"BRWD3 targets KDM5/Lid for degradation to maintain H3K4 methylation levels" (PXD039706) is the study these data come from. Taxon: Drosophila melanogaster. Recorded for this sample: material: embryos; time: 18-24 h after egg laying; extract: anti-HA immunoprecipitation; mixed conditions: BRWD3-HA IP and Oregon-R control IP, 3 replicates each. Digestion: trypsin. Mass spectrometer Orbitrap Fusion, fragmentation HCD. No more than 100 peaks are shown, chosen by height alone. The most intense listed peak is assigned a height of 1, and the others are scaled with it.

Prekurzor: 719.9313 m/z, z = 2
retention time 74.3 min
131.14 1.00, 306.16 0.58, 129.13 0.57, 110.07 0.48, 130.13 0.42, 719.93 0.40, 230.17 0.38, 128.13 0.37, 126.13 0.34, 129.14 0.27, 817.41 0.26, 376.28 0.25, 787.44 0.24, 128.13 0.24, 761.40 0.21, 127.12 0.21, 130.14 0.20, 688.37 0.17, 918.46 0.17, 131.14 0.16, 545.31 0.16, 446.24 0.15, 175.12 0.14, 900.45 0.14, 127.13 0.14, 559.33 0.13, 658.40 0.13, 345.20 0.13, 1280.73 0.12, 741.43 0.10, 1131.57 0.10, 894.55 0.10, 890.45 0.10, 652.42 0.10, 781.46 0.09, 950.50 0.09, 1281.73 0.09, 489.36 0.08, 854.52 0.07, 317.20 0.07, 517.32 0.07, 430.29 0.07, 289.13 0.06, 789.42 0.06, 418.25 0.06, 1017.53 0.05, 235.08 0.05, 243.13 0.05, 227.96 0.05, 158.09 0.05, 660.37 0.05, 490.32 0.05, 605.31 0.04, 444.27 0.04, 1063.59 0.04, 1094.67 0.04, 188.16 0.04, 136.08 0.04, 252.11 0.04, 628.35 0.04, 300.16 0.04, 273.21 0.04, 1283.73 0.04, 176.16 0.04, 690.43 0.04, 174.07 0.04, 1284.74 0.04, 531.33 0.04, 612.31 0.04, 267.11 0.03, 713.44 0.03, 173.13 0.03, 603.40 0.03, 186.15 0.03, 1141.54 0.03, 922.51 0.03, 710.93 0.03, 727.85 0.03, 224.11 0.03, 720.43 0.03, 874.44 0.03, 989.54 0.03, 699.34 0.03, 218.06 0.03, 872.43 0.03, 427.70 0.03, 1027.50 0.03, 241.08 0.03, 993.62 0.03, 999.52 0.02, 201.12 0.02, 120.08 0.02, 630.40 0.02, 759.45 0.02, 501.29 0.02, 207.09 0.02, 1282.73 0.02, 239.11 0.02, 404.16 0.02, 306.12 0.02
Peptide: (tmt)-DTVLEYLK(tmt), probability 0.99
PTMs: a TMT 6/10/11-plex tag on the N-terminus and a TMT 6/10/11-plex tag on K8; Theoretical neutral mass: 1437.8485 Da; Error: -0.3 ppm; Intensity explained: 59%; Backbone bonds with an ion: 7 of 7; Taxon: Drosophila melanogaster
Matched peaks: 376.28 y1 | 489.36 y2 | 652.42 y3 | 781.46 y4 | 894.55 y5 | 993.62 y6 | 1094.67 y7 | 345.20 b1 | 446.24 b2 | 545.31 b3 | 658.40 b4 | 787.44 b5 | 950.50 b6 | 1063.59 b7 | 317.20 a1 | 418.25 a2 | 517.32 a3 | 630.40 a4 | 759.45 a5 | 922.51 a6 | 710.93 p-H2O++ | 719.93 p++ | 136.08 Y immonium | 230.17 tag ion | 126.13 reporter | 127.12 reporter | 127.13 reporter | 128.13 reporter | 128.13 reporter | 129.13 reporter | 129.14 reporter | 130.13 reporter | 130.14 reporter | 131.14 reporter | 131.14 reporter | 720.43 p++ isotope